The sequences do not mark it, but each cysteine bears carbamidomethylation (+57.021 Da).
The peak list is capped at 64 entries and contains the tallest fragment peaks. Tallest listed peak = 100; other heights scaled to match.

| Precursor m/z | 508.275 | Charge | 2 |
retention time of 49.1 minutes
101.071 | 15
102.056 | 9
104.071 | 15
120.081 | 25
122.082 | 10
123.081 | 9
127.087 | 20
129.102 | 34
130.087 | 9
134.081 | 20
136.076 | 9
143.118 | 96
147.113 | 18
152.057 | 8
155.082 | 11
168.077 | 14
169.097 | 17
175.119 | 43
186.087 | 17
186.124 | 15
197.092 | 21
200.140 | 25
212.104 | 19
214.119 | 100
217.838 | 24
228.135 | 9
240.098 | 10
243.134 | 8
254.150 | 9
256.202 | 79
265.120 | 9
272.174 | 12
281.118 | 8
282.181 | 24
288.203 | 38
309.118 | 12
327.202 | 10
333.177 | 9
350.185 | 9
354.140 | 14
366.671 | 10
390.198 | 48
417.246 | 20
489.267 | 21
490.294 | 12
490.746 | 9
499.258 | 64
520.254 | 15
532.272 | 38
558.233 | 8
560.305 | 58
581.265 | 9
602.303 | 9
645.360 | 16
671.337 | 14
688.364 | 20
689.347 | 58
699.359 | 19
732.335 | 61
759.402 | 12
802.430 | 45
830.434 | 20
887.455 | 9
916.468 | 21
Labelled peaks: 102.056 = E immonium; 129.102 = y(1)-H2O; 130.087 = y(1)-NH3; 147.113 = y(1); 186.124 = a(2); 197.092 = b(2)-NH3; 214.119 = b(2); 228.135 = internal-AVG; 327.202 = b(3); 333.177 = y(3); 390.198 = y(4); 489.267 = y(5); 560.305 = y(6); 671.337 = y(7)-H2O; 689.347 = y(7); 802.430 = y(8); 916.468 = y(9)
Match: VNIEAVGGEK (prob. 0.99)
Matched intensity: 34% | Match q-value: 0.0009 | Source protein: Terminal uridylyltransferase 4 (TUT4, Q5TAX3) | Measured neutral mass: 1014.535 Da | Residues the ladder does not order: G8-E9

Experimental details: The sample is from Homo sapiens. Sample conditions: material: CD4+ T helper cells (TH0 culture); treatment: UV crosslinking; extract: oligo-dT RNA interactome capture eluate, RNase treated. The peptides result from digestion with trypsin. The measurements used Q Exactive HF as the mass spectrometer and HCD for fragmentation.